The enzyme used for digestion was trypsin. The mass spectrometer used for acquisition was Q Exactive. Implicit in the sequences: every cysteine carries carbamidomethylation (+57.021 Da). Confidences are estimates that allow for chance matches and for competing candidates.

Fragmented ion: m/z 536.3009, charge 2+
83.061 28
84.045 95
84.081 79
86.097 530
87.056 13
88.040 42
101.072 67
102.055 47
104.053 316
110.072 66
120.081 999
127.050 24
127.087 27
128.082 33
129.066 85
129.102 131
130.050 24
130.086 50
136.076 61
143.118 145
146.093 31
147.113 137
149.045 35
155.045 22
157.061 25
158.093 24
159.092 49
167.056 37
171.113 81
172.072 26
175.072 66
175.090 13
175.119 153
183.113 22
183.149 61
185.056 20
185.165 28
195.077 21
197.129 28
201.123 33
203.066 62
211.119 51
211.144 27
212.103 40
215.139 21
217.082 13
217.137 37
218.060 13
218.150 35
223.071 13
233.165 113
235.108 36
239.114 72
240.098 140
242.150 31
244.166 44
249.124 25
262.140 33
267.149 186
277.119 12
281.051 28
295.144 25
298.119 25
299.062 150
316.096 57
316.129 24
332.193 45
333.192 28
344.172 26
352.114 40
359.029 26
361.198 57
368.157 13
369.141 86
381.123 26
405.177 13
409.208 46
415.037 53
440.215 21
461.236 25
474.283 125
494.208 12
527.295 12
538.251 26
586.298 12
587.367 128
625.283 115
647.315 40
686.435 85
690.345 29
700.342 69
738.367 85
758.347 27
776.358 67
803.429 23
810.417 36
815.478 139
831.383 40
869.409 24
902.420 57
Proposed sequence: QQEVILWR
Confidence in the match: very strong
Elemental formula: C49H78N14O13
Calculated mass: 1070.5873 Da
Precursor mass error: -0.0 ppm
Matched intensity: 27%
Residues whose order the peaks leave open: none
Assigned peaks: 175.119 y1; 361.198 y2; 474.283 y3; 587.367 y4; 686.435 y5; 815.478 y6; 158.093 y1-NH3; 344.172 y2-NH3; 239.114 b2-H2O; 240.098 b2-NH3; 368.157 b3-H2O; 369.141 b3-NH3; 101.072 a1; 527.295 p-H2O^2+; 84.045 imm(E-H2O); 86.097 imm(L/I); 102.055 imm(E); 159.092 imm(W)